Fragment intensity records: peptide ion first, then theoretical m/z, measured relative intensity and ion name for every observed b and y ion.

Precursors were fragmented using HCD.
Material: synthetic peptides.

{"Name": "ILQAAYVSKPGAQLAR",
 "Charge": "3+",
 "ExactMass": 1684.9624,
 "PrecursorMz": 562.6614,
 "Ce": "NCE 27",
 "mz": [175.119, 227.175, 355.234, 356.709, 420.756, 464.272, 513.806, 595.338, 630.857, 666.375, 712.410, 730.404, 786.946, 927.537],
 "height": [5, 25, 17, 9, 5, 20, 21, 52, 46, 73, 34, 100, 31, 10],
 "label": ["y1+", "b2+", "b3+", "y7++", "y8++", "y9++", "y10++", "y11++", "y12++", "y13++", "y7+", "y14++", "y15++", "y9+"]}

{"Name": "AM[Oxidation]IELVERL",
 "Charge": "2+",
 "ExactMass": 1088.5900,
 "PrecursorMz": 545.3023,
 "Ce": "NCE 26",
 "mz": [132.102, 219.080, 288.203, 332.164, 417.246, 436.266, 461.206, 479.755, 509.784, 516.314, 574.291, 629.398, 673.359, 758.441, 802.401, 871.525, 958.503, 1018.560],
 "height": [1, 68, 6, 18, 14, 3, 13, 8, 11, 27, 5, 37, 3, 61, 1, 100, 1, 1],
 "label": ["y1+", "b2+", "y2+", "b3+", "y3+", "y7++", "b4+", "b8++", "y8++", "y4+", "b5+", "y5+", "b6+", "y6+", "b7+", "y7+", "b8+", "y8+"]}

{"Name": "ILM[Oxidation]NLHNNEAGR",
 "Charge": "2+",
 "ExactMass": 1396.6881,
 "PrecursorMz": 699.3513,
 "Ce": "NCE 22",
 "mz": [175.119, 227.175, 232.140, 303.178, 374.211, 399.186, 432.220, 488.254, 512.750, 546.263, 586.267, 601.338, 642.809, 660.306, 738.397, 797.365, 852.440, 910.449, 966.483, 1024.492, 1095.525, 1166.562, 1171.527],
 "height": [5, 7, 10, 23, 11, 3, 5, 15, 4, 12, 100, 25, 40, 49, 27, 72, 9, 11, 4, 24, 16, 6, 9],
 "label": ["y1+", "b2+", "y2+", "y3+", "b3+", "y7++", "y4+", "b4+", "y9++", "y5+", "y10++", "b5+", "y11++", "y6+", "b6+", "y7+", "b7+", "y8+", "b8+", "y9+", "b9+", "b10+", "y10+"]}

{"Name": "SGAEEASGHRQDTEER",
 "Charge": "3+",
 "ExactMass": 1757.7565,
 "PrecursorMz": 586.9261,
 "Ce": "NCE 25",
 "mz": [145.061, 175.119, 216.098, 217.106, 304.162, 345.140, 433.204, 467.223, 474.183, 491.720, 534.252, 535.752, 545.220, 555.750, 564.263, 607.779, 613.263, 632.252, 643.298, 649.279, 663.787, 689.274, 707.819, 728.308, 772.340, 777.337, 792.830, 807.859, 826.333, 836.370, 982.434],
 "height": [24, 4, 30, 2, 15, 16, 1, 9, 9, 3, 8, 7, 5, 3, 24, 54, 10, 2, 84, 2, 1, 1, 100, 18, 79, 2, 4, 31, 2, 11, 1],
 "label": ["b2+", "y1+", "b3+", "y3++", "y2+", "b4+", "y3+", "y7++", "b5+", "b10++", "y4+", "y8++", "b6+", "b11++", "y9++", "y10++", "b12++", "b7+", "y11++", "y5+", "b13++", "b8+", "y12++", "b14++", "y13++", "y6+", "b15++", "y14++", "b9+", "y15++", "b10+"]}